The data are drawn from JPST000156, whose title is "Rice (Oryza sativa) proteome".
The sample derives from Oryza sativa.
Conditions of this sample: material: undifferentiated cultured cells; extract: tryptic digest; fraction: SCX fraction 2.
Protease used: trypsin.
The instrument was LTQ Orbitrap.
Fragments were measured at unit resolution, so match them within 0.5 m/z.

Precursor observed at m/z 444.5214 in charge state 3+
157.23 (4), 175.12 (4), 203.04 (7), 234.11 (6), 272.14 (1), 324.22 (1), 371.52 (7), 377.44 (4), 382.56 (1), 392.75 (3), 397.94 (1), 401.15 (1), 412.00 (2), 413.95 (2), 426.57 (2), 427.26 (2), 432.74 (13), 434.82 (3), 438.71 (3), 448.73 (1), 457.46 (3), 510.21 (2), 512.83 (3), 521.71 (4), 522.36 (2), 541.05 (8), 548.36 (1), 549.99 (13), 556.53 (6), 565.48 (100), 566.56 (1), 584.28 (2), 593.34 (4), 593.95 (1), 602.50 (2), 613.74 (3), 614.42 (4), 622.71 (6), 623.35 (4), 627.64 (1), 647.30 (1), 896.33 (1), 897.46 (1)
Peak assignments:
234.11 y2 +SK
392.75 y6(2+)
457.46 y7(2+) +E
521.71 y8(2+) +E
565.48 y9(2+) +S
377.44 y9(3+)
622.71 y10(2+) +D
203.04 b2 +SD
549.99 b9(2+)
593.34 b10(2+) +S
512.83 y8-H2O(2+)
613.74 y10-H2O(2+)
541.05 b9-H2O(2+)
584.28 b10-H2O(2+)
175.12 a2
438.71 prec-H2O(3+)
Candidates, best first:
- SDSEEHHFESK, probability 0.99
Explained intensity: 72%; Backbone bonds with an ion: 7 of 10; Measured neutral mass: 1330.542 Da; Stretches of unproven order: H6-E9